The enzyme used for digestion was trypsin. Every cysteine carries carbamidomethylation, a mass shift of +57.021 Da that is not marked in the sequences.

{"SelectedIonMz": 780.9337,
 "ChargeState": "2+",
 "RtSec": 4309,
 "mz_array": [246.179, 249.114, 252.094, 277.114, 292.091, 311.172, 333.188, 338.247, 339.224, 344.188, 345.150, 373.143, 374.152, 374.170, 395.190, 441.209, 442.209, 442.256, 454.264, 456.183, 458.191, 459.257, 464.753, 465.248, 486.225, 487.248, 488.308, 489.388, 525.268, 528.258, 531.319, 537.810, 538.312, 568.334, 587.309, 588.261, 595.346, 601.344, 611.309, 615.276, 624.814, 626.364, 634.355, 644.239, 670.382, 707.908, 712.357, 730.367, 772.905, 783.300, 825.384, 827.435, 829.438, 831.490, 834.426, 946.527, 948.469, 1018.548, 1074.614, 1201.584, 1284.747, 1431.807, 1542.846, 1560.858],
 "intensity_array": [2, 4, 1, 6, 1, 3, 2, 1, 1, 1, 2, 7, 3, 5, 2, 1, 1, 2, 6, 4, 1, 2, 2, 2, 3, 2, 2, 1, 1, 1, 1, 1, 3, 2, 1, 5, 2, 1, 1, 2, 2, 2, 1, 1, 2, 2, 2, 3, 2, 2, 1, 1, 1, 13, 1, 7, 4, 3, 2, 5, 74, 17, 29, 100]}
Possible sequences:
  EFPLKDPFVELVK 99%
Error: -4.5 ppm
Matched intensity: 67%
Bond coverage: 9 of 12
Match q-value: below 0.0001
Stretches of unproven order: F8-V9, E10-L11, V12-K13
Peak assignments: 246.179: y2, 277.114: b2, 374.170: b3, 454.264: int. PLKD, 459.257: a4, 464.753: y8-H2O^2, 465.248: y8-NH3^2, 487.248: b4, 488.308: y4, 537.810: y9^2, 634.355: y11-NH3^2, 707.908: y12-NH3^2, 712.357: b6-H2O, 730.367: b6, 827.435: b7, 831.490: y7, 946.527: y8, 1074.614: y9, 1284.747: y11, 1431.807: y12, 1560.858: prec